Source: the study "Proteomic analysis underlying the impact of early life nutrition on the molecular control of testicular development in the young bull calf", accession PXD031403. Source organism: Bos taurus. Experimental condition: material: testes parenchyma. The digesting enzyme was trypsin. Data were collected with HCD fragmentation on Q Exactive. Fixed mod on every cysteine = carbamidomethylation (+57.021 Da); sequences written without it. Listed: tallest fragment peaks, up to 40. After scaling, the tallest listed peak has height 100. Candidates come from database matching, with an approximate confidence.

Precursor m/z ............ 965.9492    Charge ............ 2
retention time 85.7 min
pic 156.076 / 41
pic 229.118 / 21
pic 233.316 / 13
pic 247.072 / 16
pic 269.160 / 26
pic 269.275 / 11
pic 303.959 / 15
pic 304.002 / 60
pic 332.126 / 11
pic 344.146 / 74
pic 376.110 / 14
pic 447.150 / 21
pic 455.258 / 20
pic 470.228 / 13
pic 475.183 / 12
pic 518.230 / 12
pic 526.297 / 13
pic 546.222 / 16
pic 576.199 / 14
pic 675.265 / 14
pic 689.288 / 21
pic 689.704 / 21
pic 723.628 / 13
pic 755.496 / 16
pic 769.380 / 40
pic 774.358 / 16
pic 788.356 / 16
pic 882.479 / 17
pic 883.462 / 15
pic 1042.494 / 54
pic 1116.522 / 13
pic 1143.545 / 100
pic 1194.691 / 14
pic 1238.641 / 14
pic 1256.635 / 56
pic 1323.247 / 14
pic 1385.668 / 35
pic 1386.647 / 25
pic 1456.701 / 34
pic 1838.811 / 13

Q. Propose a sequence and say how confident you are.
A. VEDMAELTCLNEASVLH
Confidence in the match: confident, 99%
Competing matches: none close

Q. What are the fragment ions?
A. 156.076 -> y1 | 229.118 -> b2 | 247.072 -> DM internal | 269.160 -> y2 | 332.126 -> MAE internal | 344.146 -> b3 | 447.150 -> EDMA internal | 455.258 -> y4 | 475.183 -> b4 | 518.230 -> a5 | 526.297 -> y5 | 546.222 -> b5 | 675.265 -> b6 | 769.380 -> y7 | 788.356 -> b7 | 882.479 -> y8 | 1042.494 -> y9 | 1143.545 -> y10 | 1256.635 -> y11 | 1385.668 -> y12 | 1456.701 -> y13

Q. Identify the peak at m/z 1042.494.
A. For m/z 1042.494, the assignment is y9: the last 9 residues (CLNEASVLH), charge 1+.